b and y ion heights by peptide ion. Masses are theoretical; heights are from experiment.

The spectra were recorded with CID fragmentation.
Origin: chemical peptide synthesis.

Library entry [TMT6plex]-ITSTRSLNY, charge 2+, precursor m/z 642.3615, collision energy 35
296.1241 7 y2
343.2543 33 b1
394.7450 30 b5++
420.7141 17 y7++
438.2610 20 b6++
444.3019 13 b2
494.8031 20 b7++
531.3340 10 b3
551.8245 83 b8++
632.3817 13 b4
652.3413 3 y5
753.3890 7 y6
788.4828 3 b5
840.4210 37 y7
941.4687 100 y8
988.5989 3 b7
1102.6418 3 b8

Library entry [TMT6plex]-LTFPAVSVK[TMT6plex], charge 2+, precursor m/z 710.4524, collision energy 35
343.2543 19 b1
376.2757 22 y1
415.2709 2 y6++
444.3019 26 b2
475.3441 10 y2
562.3762 33 y3
591.3704 49 b3
661.4446 11 y4
688.4232 13 b4
732.4817 7 y5
759.4603 10 b5
829.5345 100 y6
858.5287 17 b6
945.5607 9 b7
976.6029 23 y7
1044.6292 5 b8
1077.6505 33 y8

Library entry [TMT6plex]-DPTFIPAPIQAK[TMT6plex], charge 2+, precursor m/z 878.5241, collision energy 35
345.1971 19 b1
376.2757 9 y1
447.3128 5 y2
533.8447 1 y8++
543.2976 3 b3
575.3714 5 y3
690.3660 33 b4
706.4291 2 y11++
785.5082 21 y5
803.4501 69 b5
856.5453 9 y6
900.5028 2 b6
953.5981 100 y7
971.5400 9 b7
1066.6823 13 y8
1181.6768 3 b9
1213.7506 3 y9
1309.7354 3 b10
1380.7725 5 b11
1411.8511 23 y11

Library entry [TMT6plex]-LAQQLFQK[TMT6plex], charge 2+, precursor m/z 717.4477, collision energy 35
343.2543 63 b1
376.2757 58 y1
414.2914 52 b2
504.3343 51 y2
542.3500 55 b3
546.3242 2 y7++
651.4027 100 y3
670.4086 75 b4
764.4868 67 y4
783.4926 75 b5
892.5453 50 y5
930.5610 45 b6
1020.6039 46 y6
1058.6196 43 b7
1091.6411 95 y7

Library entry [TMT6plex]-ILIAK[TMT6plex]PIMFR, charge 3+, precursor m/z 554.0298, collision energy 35
175.1190 14 y1
322.1874 4 y2
332.1860 1 y5++
343.2543 35 b1
453.2278 5 y3
456.3383 25 b2
499.3623 100 b5++
510.8149 25 y6++
546.3335 22 y7++
547.8887 20 b6++
569.4224 15 b3
602.8755 37 y8++
604.4308 45 b7++
640.4595 7 b4
659.4175 69 y9++
663.3647 35 y5
669.9510 53 b8++
743.4852 81 b9++
997.7174 2 b5
1020.6226 2 y6
1091.6597 5 y7

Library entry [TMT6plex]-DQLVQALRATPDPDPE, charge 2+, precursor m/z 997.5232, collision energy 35
345.1971 3 b1
457.1929 1 y4
473.2557 2 b2
577.3481 2 b8++
586.3398 3 b3
663.3906 4 b10++
669.2726 2 y6
685.4082 3 b4
769.4304 100 b12++
813.4668 2 b5
875.4703 98 b14++
884.5039 3 b6
923.9966 2 b15++
1309.6383 1 y12
1325.7739 4 b10
1537.8535 5 b12

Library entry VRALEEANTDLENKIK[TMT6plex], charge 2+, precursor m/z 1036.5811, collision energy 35
376.2757 37 y1
440.2980 1 b4
442.2352 1 b8++
489.3598 11 y2
569.3406 13 b5
595.3531 1 y8++
617.4548 4 y3
652.3746 13 y9++
671.3359 6 b12++
698.3832 8 b6
728.3574 5 b13++
731.4977 2 y4
752.4144 16 y11++
769.4203 4 b7
792.4048 31 b14++
816.9357 3 y12++
848.9468 16 b15++
860.5403 6 y5
873.4778 9 y13++
883.4632 9 b8
908.9963 20 y14++
973.6243 60 y6
984.5109 27 b9
987.0469 100 y15++
1088.6512 3 y7
1099.5378 4 b10
1189.6990 15 y8
1212.6219 4 b11
1303.7419 4 y9
1341.6644 3 b12
1374.7791 1 y10
1503.8217 44 y11
1583.8024 32 b14
1696.8865 12 b15
1745.9482 3 y13
1816.9854 4 y14

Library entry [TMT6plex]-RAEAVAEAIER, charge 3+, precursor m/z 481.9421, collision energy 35
175.1190 31 y1
193.6393 12 b1++
209.1264 1 y3++
229.1579 5 b2++
293.6791 68 b3++
304.1616 10 y2
329.1977 36 b4++
344.6848 4 y6++
378.7319 54 b5++
386.2713 2 b1
414.2505 66 b6++
417.2456 17 y3
429.7376 1 y8++
457.3084 2 b2
478.7718 1 b7++
488.2827 65 y4
514.2903 100 b8++
570.8323 41 b9++
586.3510 5 b3
617.3253 40 y5
635.3536 63 b10++
657.3881 13 b4
688.3624 59 y6
756.4565 14 b5
787.4308 15 y7
827.4937 7 b6
858.4680 20 y8
956.5363 6 b7
987.5106 2 y9
1027.5734 18 b8
1058.5476 2 y10
1140.6575 1 b9

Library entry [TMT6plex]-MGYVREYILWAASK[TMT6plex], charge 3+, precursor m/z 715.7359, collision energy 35
361.2107 7 b1
376.2757 34 y1
418.2321 11 b2
463.3078 41 y2
483.2574 14 b6++
534.3448 73 y3
564.7891 27 b7++
581.2955 14 b3
590.8500 2 y8++
605.3820 89 y4
621.3311 45 b8++
655.3713 2 y9++
677.8732 98 b9++
680.3639 18 b4
733.4219 2 y10++
770.9128 82 b10++
782.9561 7 y11++
791.4613 55 y5
806.4314 100 b11++
841.9500 55 b12++
864.4877 7 y12++
885.4659 20 b13++
892.9985 45 y13++
904.5453 30 y6
1017.6295 7 y7
1128.5709 5 b7
1180.6927 5 y8
1241.6550 11 b8
1309.7354 2 y9
1354.7390 16 b9
1540.8184 5 b10

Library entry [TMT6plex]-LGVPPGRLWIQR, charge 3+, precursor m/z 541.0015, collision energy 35
175.1190 13 y1
303.1775 4 y2
343.2543 13 b1
358.2161 1 y5++
400.2757 17 b2
416.2616 8 y3
436.2667 1 y6++
453.7898 35 b7++
464.7774 2 y7++
499.3441 91 b3
510.3318 7 b8++
513.3038 5 y8++
561.8302 29 y9++
596.3969 3 b4
602.3409 15 y4
603.3715 21 b9++
611.3644 6 y10++
639.8751 48 y11++
659.9135 36 b10++
715.4250 27 y5
723.9427 100 b11++
750.4711 2 b6

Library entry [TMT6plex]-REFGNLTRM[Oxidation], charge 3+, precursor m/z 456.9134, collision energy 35
193.6393 17 b1++
258.1606 50 b2++
360.2055 17 b4++
423.2020 50 y3
473.7690 67 b6++
515.3139 33 b2
524.2928 100 b7++
536.2861 33 y4
602.3434 67 b8++